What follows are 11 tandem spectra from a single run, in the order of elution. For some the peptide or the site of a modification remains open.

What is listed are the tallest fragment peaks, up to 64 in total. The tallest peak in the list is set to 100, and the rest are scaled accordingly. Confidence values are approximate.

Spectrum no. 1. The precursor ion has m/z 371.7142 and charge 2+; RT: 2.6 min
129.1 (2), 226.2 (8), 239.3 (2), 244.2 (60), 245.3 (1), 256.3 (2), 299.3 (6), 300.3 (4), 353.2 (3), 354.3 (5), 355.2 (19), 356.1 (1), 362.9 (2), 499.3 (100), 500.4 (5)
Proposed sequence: SRSPAPK (likely, 80%) / other (unlikely, 20%)
Peak annotations: 129.1 y1-H2O, 226.2 b2-H2O or y2-H2O, 244.2 y2 or b2, 499.3 y5, 500.4 y5 isotope

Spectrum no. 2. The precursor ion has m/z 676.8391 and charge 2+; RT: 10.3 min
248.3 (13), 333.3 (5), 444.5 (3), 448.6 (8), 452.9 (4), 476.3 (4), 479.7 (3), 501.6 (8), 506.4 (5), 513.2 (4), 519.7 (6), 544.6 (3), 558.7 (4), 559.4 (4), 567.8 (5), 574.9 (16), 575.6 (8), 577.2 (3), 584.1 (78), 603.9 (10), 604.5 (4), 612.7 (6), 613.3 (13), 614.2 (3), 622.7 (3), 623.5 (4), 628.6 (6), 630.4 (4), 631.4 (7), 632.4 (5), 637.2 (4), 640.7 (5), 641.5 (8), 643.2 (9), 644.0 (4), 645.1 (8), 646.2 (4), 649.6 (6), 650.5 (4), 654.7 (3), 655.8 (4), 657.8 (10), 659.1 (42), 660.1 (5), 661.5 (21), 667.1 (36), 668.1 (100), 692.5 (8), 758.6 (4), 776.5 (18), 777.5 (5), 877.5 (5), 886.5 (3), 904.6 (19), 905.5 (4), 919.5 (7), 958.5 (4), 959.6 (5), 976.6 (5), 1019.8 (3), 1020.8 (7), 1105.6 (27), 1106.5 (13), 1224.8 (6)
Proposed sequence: ADFDKDGKVETK (confident, 99%)
Modifications: none | Monoisotopic mass: 1351.6620 Da | Bonds covered: 10 of 11
Peak annotations: 248.3 y2, 452.9 y8^2, 476.3 y4, 559.4 b5-H2O, 574.9 y10-H2O^2, 584.1 y10^2, 603.9 b11^2, 604.5 y5, 641.5 y11^2, 661.5 y6, 668.1 parent-H2O^2, 692.5 b6, 758.6 y7-H2O, 776.5 y7, 777.5 y7 isotope, 877.5 b8, 886.5 y8-H2O, 904.6 y8, 905.5 y8 isotope, 958.5 b9-H2O, 976.6 b9, 1105.6 b10, 1106.5 b10 isotope

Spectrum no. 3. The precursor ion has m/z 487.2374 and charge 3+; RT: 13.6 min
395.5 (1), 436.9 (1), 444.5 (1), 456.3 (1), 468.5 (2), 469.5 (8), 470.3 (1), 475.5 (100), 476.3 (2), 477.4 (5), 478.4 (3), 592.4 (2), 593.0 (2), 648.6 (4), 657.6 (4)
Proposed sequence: EFSGKYPEHTHK (probable, 90%)
Modifications: none | Monoisotopic mass: 1458.6892 Da | Bonds covered: 2 of 11
Peak annotations: 469.5 b8^2, 592.4 y10^2

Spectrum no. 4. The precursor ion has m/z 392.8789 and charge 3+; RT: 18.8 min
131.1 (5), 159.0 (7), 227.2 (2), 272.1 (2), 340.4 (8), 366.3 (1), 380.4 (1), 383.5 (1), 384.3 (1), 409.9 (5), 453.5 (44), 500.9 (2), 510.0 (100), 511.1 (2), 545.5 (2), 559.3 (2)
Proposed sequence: SAISSAEEVKR (confident, 99%)
Modifications: none | Monoisotopic mass: 1175.6146 Da | Bonds covered: 3 of 10
Peak annotations: 131.1 a2, 159.0 b2, 272.1 b3, 340.4 y9^3, 409.9 y7^2, 453.5 y8^2, 510.0 y9^2

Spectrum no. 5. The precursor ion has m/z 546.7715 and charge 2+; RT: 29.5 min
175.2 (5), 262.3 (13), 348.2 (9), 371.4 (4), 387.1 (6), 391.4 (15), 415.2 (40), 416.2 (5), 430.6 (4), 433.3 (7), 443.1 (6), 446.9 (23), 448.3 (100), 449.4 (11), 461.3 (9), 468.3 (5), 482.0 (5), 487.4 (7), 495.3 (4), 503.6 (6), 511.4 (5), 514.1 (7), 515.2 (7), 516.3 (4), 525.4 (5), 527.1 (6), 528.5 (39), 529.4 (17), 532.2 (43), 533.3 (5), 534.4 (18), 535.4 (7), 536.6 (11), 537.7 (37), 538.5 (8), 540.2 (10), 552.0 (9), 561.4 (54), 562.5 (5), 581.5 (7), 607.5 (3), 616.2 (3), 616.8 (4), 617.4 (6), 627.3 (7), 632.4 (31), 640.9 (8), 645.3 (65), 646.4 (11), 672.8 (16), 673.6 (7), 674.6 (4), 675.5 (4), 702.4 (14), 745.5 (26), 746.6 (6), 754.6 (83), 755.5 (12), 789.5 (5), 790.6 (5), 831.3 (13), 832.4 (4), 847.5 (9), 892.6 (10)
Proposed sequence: AEM(ox)LAIGESR (confident, 99%)
Modifications: oxidation on M3 | Monoisotopic mass: 1091.5281 Da | Bonds covered: 9 of 9
Peak annotations: 175.2 y1, 262.3 y2, 348.2 b3, 391.4 y3, 433.3 a4, 446.9 y8^2, 448.3 y4, 449.4 y4 isotope, 461.3 b4, 511.4 y9^2, 532.2 b5, 533.3 b5 isotope, 537.7 parent-H2O^2, 561.4 y5, 562.5 y5 isotope, 617.4 a6, 627.3 b6-H2O, 632.4 y6, 645.3 b6, 646.4 b6 isotope, 702.4 b7, 745.5 y7, 746.6 y7 isotope, 831.3 b8, 832.4 b8 isotope, 892.6 y8

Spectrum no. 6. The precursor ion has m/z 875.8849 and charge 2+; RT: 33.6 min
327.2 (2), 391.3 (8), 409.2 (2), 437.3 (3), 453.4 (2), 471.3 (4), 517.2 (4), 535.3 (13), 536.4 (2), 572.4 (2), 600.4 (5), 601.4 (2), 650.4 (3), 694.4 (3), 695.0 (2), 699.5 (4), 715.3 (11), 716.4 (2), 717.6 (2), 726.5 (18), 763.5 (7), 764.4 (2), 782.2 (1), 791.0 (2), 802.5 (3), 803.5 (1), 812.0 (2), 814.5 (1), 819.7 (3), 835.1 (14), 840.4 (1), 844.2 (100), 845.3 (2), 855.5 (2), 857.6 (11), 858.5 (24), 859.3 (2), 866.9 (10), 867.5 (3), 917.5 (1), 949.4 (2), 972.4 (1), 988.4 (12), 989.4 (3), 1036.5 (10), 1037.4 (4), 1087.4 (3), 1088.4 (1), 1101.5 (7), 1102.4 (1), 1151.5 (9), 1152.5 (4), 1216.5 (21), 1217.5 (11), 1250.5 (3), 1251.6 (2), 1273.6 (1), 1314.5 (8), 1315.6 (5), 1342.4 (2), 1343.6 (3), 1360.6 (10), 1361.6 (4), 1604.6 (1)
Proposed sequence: LGEHYDSADLDGSPM(ox)K (confident, 99%)
Modifications: oxidation on M15 | Monoisotopic mass: 1749.7516 Da | Bonds covered: 10 of 15
Peak annotations: 391.3 y3, 437.3 b4, 517.2 y5-H2O, 535.3 y5, 536.4 y5 isotope, 572.4 a5, 600.4 b5, 601.4 b5 isotope, 650.4 y6, 715.3 b6, 716.4 b6 isotope, 726.5 y13^2, 763.5 y7, 764.4 y7 isotope, 802.5 b7, 803.5 b7 isotope, 855.5 b8-H2O, 866.9 parent-H2O^2, 949.4 y9, 988.4 b9, 989.4 b9 isotope, 1036.5 y10, 1037.4 y10 isotope, 1101.5 b10, 1102.4 b10 isotope, 1151.5 y11, 1152.5 y11 isotope, 1216.5 b11, 1217.5 b11 isotope, 1273.6 b12, 1314.5 y12, 1315.6 y12 isotope, 1343.6 b13-NH3, 1360.6 b13, 1361.6 b13 isotope

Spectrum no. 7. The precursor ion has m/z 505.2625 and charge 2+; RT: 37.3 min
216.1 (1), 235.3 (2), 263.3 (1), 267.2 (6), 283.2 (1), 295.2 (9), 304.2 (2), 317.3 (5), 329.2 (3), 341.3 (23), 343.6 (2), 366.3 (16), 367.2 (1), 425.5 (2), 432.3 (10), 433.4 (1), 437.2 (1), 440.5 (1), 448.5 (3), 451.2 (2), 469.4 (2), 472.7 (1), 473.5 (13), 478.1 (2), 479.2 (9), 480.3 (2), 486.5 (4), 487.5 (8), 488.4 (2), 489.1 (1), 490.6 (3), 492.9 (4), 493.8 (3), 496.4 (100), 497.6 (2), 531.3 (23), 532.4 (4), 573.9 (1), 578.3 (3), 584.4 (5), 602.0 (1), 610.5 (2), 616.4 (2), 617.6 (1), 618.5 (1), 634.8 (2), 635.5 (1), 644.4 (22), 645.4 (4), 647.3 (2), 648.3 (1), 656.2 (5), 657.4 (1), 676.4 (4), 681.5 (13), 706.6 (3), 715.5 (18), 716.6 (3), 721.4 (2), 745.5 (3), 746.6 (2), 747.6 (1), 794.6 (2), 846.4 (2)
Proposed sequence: M(ox)FAIVQER (probable, 95%)
Modifications: oxidation on M1 | Monoisotopic mass: 1008.5063 Da | Bonds covered: 5 of 7
Peak annotations: 267.2 a2, 295.2 b2, 304.2 y2, 366.3 b3, 367.2 b3 isotope, 432.3 y3, 433.4 y3 isotope, 479.2 b4, 480.3 b4 isotope, 496.4 parent-H2O^2, 531.3 y4, 532.4 y4 isotope, 578.3 b5, 644.4 y5, 645.4 y5 isotope, 715.5 y6, 716.6 y6 isotope

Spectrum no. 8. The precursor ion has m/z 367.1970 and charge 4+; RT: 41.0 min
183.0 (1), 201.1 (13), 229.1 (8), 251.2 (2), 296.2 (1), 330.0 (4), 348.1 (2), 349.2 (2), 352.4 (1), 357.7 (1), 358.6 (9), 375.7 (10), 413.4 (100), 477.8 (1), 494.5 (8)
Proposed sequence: DLLHPSLEEEKR (probable, 85%) / other (unlikely, 15%)
Modifications: none | Monoisotopic mass: 1464.7573 Da | Bonds covered: 3 of 11
Peak annotations: 201.1 a2, 229.1 b2, 330.0 y8^3, 375.7 y9^3, 413.4 y10^3, 494.5 y8^2

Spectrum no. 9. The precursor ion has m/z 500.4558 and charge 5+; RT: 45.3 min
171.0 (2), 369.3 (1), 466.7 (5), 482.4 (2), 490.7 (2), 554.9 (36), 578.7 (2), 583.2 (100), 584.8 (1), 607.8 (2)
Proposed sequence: AVLPGHEYYPGKEEYSPVIGHR (probable, 90%)
Modifications: none | Monoisotopic mass: 2497.2390 Da | Bonds covered: 3 of 21
Peak annotations: 369.3 y3, 482.4 y4, 607.8 b16^3

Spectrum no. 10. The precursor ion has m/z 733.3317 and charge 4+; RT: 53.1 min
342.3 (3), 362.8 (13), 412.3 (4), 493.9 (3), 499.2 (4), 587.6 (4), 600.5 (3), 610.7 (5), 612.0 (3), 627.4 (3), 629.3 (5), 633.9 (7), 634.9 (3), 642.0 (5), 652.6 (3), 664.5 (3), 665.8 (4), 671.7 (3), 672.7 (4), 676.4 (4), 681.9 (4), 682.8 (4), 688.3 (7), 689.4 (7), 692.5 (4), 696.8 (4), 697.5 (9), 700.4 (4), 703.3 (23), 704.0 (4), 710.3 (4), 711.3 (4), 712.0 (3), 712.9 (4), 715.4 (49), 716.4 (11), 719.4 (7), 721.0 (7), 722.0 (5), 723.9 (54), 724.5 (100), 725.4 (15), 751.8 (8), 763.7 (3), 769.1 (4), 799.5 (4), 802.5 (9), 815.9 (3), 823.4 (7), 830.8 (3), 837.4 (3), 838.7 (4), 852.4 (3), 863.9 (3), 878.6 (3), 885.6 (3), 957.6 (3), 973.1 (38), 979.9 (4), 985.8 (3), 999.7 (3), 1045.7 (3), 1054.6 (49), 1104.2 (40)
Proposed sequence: KWM(ox)MEHEENLSATPDEYVPYSTTR (possible, 50%) / KWMM(ox)EHEENLSATPDEYVPYSTTR (possible, 40%)
The site of the modification is ambiguous.
Peak annotations (first sequence): 362.8 y6^2, 697.5 b17-H2O^3 or b17-NH3^3, 703.3 b17^3, 724.5 y6, 725.4 y6 isotope, 802.5 b13^2, 823.4 y7, 973.1 b16^2, 1054.6 b17^2, 1104.2 b18^2

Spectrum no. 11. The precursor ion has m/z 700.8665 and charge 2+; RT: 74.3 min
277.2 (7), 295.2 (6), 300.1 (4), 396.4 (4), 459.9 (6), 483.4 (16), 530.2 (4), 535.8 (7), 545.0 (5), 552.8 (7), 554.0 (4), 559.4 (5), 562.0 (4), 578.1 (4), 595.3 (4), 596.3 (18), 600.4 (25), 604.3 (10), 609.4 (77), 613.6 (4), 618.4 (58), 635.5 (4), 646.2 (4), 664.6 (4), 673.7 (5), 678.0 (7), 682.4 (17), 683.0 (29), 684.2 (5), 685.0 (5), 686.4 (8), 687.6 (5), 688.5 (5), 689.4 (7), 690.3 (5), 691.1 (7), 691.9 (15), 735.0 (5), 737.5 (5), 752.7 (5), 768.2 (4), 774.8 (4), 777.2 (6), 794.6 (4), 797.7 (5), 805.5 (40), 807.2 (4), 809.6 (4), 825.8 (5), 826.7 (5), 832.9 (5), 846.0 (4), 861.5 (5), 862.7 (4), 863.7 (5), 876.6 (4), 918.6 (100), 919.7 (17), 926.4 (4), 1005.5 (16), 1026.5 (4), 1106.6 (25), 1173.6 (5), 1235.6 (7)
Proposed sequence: ARFPSFVISTEF (confident, 99%)
Modifications: none | Monoisotopic mass: 1399.7136 Da | Bonds covered: 8 of 11
Peak annotations: 277.2 y2-H2O, 295.2 y2, 483.4 y4, 559.4 b5, 596.3 y5, 609.4 b11-H2O^2, 618.4 b11^2, 689.4 b6-NH3, 691.9 parent-H2O^2, 805.5 b7, 918.6 b8, 919.7 b8 isotope, 1005.5 b9, 1026.5 y9, 1106.6 b10, 1173.6 y10, 1235.6 b11

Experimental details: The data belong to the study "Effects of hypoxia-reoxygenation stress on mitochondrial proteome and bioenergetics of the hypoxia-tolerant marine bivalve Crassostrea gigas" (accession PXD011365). Sample origin: Magallana gigas. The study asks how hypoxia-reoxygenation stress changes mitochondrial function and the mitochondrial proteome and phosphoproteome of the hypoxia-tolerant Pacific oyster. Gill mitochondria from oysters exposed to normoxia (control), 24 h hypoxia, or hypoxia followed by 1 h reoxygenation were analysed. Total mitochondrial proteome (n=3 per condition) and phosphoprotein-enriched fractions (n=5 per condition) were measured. Sample details: material: gill mitochondria. Enzyme used for proteolysis: trypsin. Dissociation method: CID. The fragment scans are low resolution (about ±0.5 m/z).